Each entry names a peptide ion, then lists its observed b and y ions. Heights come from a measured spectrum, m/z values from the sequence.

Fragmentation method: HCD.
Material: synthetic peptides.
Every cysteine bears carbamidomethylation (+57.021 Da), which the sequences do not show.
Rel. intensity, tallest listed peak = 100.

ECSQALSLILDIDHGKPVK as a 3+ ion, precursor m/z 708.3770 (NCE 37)
147.11:68%(y1) 246.18:12%(y2) 290.08:35%(b2) 333.21:13%(y6++) 343.23:80%(y3) 447.26:9%(y8++)
471.33:25%(y4) 528.35:34%(y5) 561.32:35%(y10++) 617.86:21%(y11++) 665.41:90%(y6) 674.40:12%(y12++)
717.92:27%(y13++) 774.46:13%(y14++) 780.44:52%(y7) 893.52:46%(y8) 1008.55:68%(y9) 1121.63:100%(y10)
1234.72:38%(y11) 1347.80:15%(y12) 1434.83:21%(y13)

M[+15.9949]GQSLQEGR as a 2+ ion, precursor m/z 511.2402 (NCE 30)
175.12:8%(y1) 205.06:17%(b2) 232.14:25%(y2) 245.12:1%(y4++) 333.12:25%(b3) 361.18:25%(y3)
409.21:3%(y7++) 420.15:6%(b4) 489.24:41%(y4) 533.24:2%(b5) 602.33:32%(y5) 689.36:100%(y6)
817.42:24%(y7) 874.44:28%(y8)

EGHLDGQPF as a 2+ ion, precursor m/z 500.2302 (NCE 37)
166.09:6%(y1) 187.07:1%(b2) 263.14:100%(y2) 324.13:41%(b3) 437.21:11%(b4) 552.24:11%(b5)
609.26:11%(b6) 737.32:20%(b7)

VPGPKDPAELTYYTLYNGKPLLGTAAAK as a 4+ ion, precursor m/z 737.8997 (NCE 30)
147.11:18%(y1) 197.13:19%(b2) 218.15:6%(y2) 446.23:34%(b9++) 502.77:26%(b10++) 518.29:21%(y6)
553.30:38%(b11++) 570.84:9%(y12++) 594.32:6%(b6) 631.38:20%(y7) 634.83:15%(b12++) 652.37:38%(y13++)
708.91:35%(y14++) 716.36:9%(b13++) 759.44:66%(y15++) 762.41:21%(b8) 840.97:100%(y16++) 891.46:76%(b9)
922.50:73%(y17++) 973.03:55%(y18++) 1004.54:26%(b10) 1026.63:7%(y11) 1029.57:7%(y19++) 1105.59:27%(b11)
1140.67:9%(y12) 1303.74:9%(y13)

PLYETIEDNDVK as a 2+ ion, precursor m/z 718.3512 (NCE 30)
147.11:18%(y1) 211.14:100%(b2) 246.18:25%(y2) 361.21:4%(y3) 374.21:27%(b3) 475.25:24%(y4)
503.25:20%(b4) 590.28:17%(y5) 604.30:15%(b5) 613.28:2%(y10++) 717.38:4%(b6) 719.32:29%(y6)
832.40:21%(y7) 846.42:4%(b7) 933.45:45%(y8) 961.45:3%(b8) 1062.49:35%(y9) 1190.52:9%(b10)
1225.56:77%(y10) 1338.64:17%(y11)